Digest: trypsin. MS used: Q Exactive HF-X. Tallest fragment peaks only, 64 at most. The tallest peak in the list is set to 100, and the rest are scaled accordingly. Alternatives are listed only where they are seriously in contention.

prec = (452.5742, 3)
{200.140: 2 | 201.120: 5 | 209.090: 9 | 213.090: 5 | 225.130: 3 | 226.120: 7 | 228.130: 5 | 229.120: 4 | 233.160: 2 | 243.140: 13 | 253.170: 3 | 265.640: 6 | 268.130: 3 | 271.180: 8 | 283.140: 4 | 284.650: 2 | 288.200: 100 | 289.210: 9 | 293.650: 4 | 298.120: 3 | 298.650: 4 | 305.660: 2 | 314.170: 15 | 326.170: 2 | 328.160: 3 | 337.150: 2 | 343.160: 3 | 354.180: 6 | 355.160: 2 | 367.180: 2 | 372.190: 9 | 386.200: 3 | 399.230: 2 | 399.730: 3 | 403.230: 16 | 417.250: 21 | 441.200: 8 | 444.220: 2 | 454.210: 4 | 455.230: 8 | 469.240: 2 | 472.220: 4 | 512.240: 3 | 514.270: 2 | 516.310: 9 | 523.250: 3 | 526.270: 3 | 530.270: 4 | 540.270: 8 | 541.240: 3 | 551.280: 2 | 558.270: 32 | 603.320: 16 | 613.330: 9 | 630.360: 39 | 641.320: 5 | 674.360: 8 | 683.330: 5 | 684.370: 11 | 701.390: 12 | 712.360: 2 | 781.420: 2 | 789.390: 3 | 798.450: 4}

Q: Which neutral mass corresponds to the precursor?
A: 1354.701 Da, from (m/z − 1.00728) × 3.

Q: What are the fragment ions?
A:
b2-NH3 226.120
internal LD 229.120
y2-NH3 271.180
internal PAN 283.140
y2 288.200
b5^2 328.160
internal NLD 343.160
b3-H2O 354.180
b3-NH3 355.160
b3 372.190
y3-NH3 386.200
y7^2 399.730
y3 403.230
y4 516.310
a4 530.270
b4-NH3 541.240
b4 558.270
y5-NH3 613.330
y5 630.360
y6-NH3 684.370
y6 701.390
y7-NH3 781.420
y7 798.450

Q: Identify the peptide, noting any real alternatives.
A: NKEWPANLDLR 99%

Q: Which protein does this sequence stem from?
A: Carbamoyl-phosphate synthase [ammonia], mitochondrial (Cps1, P07756), residues 830 to 840.

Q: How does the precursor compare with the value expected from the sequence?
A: The calculated m/z equals 452.5737; accordingly, the error equals +1.0 ppm.